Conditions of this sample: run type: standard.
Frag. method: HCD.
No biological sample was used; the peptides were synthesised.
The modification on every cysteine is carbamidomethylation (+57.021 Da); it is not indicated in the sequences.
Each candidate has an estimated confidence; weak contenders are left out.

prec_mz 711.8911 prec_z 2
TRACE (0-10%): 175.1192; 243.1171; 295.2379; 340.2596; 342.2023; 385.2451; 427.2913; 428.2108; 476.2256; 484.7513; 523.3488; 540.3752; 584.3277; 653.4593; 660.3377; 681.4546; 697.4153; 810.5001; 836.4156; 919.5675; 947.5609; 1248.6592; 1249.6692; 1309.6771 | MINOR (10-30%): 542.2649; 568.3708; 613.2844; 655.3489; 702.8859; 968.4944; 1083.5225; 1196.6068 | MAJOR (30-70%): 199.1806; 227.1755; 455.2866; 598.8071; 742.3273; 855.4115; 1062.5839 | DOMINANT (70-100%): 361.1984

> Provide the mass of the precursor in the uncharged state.
1421.768 Da, where the mass equals 2 times (m/z − 1.00728).

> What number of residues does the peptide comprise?
It has 11 residues.

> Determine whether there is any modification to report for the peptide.
None to report.

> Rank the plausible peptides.
ILLDILEHDWR
Confidence: 99%
Lower-ranked matches: none

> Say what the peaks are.
* 175.1192 = y1
* 361.1984 = y2
* 476.2256 = y3
* 613.2844 = y4
* 742.3273 = y5
* 855.4115 = y6
* 428.2108 = y6^2
* 968.4944 = y7
* 484.7513 = y7^2
* 1083.5225 = y8
* 542.2649 = y8^2
* 1196.6068 = y9
* 598.8071 = y9^2
* 655.3489 = y10^2
* 227.1755 = b2
* 340.2596 = b3
* 455.2866 = b4
* 568.3708 = b5
* 681.4546 = b6
* 810.5001 = b7
* 947.5609 = b8
* 1062.5839 = b9
* 1248.6592 = b10
* 199.1806 = a2
* 427.2913 = a4
* 540.3752 = a5
* 653.4593 = a6
* 919.5675 = a8
* 702.8859 = precursor-H2O^2
* 342.2023 = int(LLD)
* 1249.6692 = b10+i